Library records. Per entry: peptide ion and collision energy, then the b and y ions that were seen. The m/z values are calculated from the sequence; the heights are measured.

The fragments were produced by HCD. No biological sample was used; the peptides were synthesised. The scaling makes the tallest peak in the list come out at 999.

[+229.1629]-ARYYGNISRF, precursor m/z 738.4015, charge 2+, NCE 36
166.09 120 y1
301.21 160 b1
322.19 90 y2
409.22 160 y3
457.31 270 b2
477.75 370 b6(2+)
522.30 90 y4
534.30 180 b7(2+)
577.81 300 b8(2+)
588.30 100 y9(2+)
655.86 999 b9(2+)
693.37 160 y6
840.46 140 b5
856.43 160 y7
954.50 569 b6
1019.49 619 y8
1067.58 190 b7
1154.62 629 b8

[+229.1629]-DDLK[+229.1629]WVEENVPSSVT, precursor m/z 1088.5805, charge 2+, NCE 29
345.20 40 b1
393.20 10 y4
460.22 110 b2
490.25 450 y5
573.31 10 b3
589.32 30 y6
672.88 70 b7(2+)
737.40 90 b8(2+)
794.42 639 b9(2+)
843.96 999 b10(2+)
892.49 40 b11(2+)
930.57 50 b4
936.00 70 b12(2+)
979.52 120 b13(2+)
1029.05 160 b14(2+)
1116.65 30 b5
1215.71 50 b6
1344.76 30 b7
1473.80 20 b8
1587.84 80 b9
1686.91 120 b10

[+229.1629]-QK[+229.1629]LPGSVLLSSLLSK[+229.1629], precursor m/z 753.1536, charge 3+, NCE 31
358.25 40 b2(2+)
376.28 230 y1
414.79 210 b3(2+)
463.31 669 y2
491.83 40 b5(2+)
535.34 170 b6(2+)
576.39 649 y3
584.88 490 b7(2+)
641.42 999 b8(2+)
689.48 240 y4
697.96 919 b9(2+)
715.45 40 y12(2+)
741.48 589 b10(2+)
776.51 589 y5
784.99 340 b11(2+)
828.57 90 b3
841.53 320 b12(2+)
863.54 579 y6
898.08 330 b13(2+)
941.59 130 b14(2+)
950.62 30 y14(2+)
976.62 260 y7
1069.68 20 b6
1089.71 120 y8
1168.75 40 b7
1188.78 20 y9
1275.81 10 y10
1281.83 40 b8
1394.91 20 b9
1429.88 60 y12

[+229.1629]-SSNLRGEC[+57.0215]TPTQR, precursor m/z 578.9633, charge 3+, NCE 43
175.12 999 y1
251.14 30 y4(2+)
303.18 110 y2
317.20 190 b1
394.23 110 b5(2+)
404.23 400 y3
422.75 30 b6(2+)
487.27 340 b7(2+)
501.28 480 y4
518.28 819 b3
552.76 20 y9(2+)
567.28 190 b8(2+)
602.33 130 y5
609.31 80 y10(2+)
617.81 120 b9(2+)
631.36 260 b4
666.33 30 y11(2+)
709.84 20 y12(2+)
716.86 20 b11(2+)
762.36 190 y6
780.89 40 b12(2+)
891.40 60 y7
948.42 360 y8
973.53 20 b7
1234.60 20 b9

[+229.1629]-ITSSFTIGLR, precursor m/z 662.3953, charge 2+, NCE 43
175.12 999 y1
288.20 60 y2
343.25 500 b1
345.22 160 y3
444.30 190 b2
458.31 120 y4
531.33 180 b3
559.36 70 y5
618.37 490 b4
706.42 80 y6
765.43 360 b5
793.46 80 y7
866.48 420 b6
880.49 150 y8
979.57 40 b7
981.54 330 y9
1036.59 120 b8

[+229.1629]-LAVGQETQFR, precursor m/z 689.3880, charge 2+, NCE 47
175.12 979 y1
322.19 170 y2
343.25 959 b1
414.29 999 b2
450.25 70 y3
513.36 410 b3
551.29 160 y4
570.38 250 b4
680.34 20 y5
698.44 180 b5
808.39 10 y6
827.48 80 b6
865.42 50 y7
928.53 20 b7
964.48 30 y8
1035.52 40 y9

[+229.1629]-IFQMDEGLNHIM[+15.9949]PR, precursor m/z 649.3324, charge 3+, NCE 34
175.12 189 y1
272.17 410 y2
335.18 273 y5(2+)
343.25 431 b1
392.20 189 y6(2+)
419.21 358 y3
477.25 221 y8(2+)
490.32 421 b2
532.29 515 y4
541.77 221 y9(2+)
618.38 915 b3
669.35 263 y5
707.85 284 b10(2+)
749.42 326 b4
764.40 116 b11(2+)
783.39 379 y6
837.91 95 b12(2+)
864.45 999 b5
896.48 126 y7
953.50 147 y8
993.49 210 b6
1050.51 715 b7
1163.60 231 b8
1277.64 315 b9

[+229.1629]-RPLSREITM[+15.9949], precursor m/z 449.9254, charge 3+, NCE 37
166.05 999 y1
193.64 832 b1(2+)
267.10 250 y2
298.71 83 b3(2+)
342.22 166 b4(2+)
420.27 333 b5(2+)
484.80 832 b6(2+)
541.34 333 b7(2+)
591.86 583 b8(2+)
962.50 166 y8